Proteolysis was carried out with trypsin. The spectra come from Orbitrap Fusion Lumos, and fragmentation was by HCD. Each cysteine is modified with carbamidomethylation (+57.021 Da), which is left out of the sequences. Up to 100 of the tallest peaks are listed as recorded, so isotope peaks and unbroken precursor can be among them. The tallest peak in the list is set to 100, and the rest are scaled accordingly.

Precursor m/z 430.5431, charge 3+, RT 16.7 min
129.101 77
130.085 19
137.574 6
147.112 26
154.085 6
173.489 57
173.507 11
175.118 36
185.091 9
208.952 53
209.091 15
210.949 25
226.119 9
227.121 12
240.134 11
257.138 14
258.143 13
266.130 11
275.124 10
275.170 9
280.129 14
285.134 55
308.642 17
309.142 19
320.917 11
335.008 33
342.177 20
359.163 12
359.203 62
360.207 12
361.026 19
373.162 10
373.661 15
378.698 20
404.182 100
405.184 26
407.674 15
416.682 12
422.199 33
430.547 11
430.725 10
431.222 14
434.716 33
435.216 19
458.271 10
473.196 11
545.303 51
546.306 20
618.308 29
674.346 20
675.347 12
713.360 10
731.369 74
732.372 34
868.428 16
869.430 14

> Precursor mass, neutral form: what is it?
1288.607 Da, obtained as 3 × (m/z − 1.00728).

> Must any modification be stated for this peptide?
Modifications to report: none.

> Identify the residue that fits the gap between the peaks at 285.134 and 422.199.
Subtraction gives 137.065, which matches the residue mass of histidine (H) (137.059).

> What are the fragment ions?
175.118,y1 +R
359.203,y3 +PS
458.271,y4 +V
545.303,y5 +S
674.346,y6 +E
731.369,y7 +G
868.428,y8 +H
434.716,y8++
285.134,b2 +HF
422.199,b3 +H
280.129,b4++ +H
308.642,b5++ +G
373.162,b6++ +E
416.682,b7++ +S
342.177,y3-NH3
713.360,y7-H2O
404.182,b3-H2O
407.674,b7-H2O++
257.138,a2
185.091,internal-PS
275.124,internal-HH
360.207,y3 iso1
405.184,b3-H2O iso1
435.216,y8++ iso1
546.306,y5 iso1
675.347,y6 iso1
732.372,y7 iso1
869.430,y8 iso1

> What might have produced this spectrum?
HFHHGESVPSR
Chance of being right: 0.99
Alternatives: nothing close

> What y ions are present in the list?
y1, y3, y4, y5, y6, y7 and y8.

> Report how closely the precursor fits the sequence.
The calculated m/z equals 430.5426; accordingly, the error equals +1.0 ppm.

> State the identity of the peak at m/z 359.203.
For m/z 359.203, the assignment is y3: the last 3 residues (PSR), charge 1+.

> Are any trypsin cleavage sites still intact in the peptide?
It has none.